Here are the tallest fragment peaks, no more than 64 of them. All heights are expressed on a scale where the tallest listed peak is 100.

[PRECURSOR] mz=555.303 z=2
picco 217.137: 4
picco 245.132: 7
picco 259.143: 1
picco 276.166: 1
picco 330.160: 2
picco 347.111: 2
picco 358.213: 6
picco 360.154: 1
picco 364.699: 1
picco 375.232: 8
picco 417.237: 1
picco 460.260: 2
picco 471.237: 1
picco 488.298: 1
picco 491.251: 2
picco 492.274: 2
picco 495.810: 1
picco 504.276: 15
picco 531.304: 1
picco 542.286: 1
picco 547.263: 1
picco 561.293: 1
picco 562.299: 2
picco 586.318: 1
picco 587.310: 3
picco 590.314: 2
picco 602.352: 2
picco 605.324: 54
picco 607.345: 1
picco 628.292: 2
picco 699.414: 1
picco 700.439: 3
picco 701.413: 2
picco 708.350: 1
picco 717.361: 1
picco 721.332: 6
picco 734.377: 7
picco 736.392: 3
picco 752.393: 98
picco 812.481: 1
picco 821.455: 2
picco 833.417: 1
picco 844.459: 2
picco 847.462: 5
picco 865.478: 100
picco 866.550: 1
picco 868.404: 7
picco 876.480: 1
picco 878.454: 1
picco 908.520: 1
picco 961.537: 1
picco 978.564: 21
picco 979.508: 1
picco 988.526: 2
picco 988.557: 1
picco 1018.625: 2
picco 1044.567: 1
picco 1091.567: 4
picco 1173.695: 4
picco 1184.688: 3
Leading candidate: MLLFTEVTR
P(correct): 0.99
Mods: none
Elemental formula: C50H84N12O14S
Matched intensity: 80%
Bonds covered: 7 of 8
From protein: Rab GDP dissociation inhibitor beta (Gdi2, Q61598)
Protein's organism: Mus musculus
Precursor neutral mass: 1108.591 Da
Peak annotations: 865.478: y7; 752.393: y6; 605.324: y5; 978.564: y8; 504.276: y4; 375.232: y3; 245.132: b2; 734.377: y6-H2O; 358.213: b3; 847.462: y7-H2O; 217.137: a2; 587.310: y5-H2O; 491.251: LFTE internal; 259.143: y2-NH3; 717.361: b6-H2O; 961.537: y8-NH3; 276.166: y2

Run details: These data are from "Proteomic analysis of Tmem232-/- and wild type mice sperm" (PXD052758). organism=Mus musculus. The sample: material: sperm from caudal epididymis; time: 8 weeks old; multiplexed genotypes: Tmem232 knockout and wild type. Digest: trypsin. Measurements were performed with timsTOF Pro as the instrument. The software merged each recognised isotope cluster into one peak at charge 1.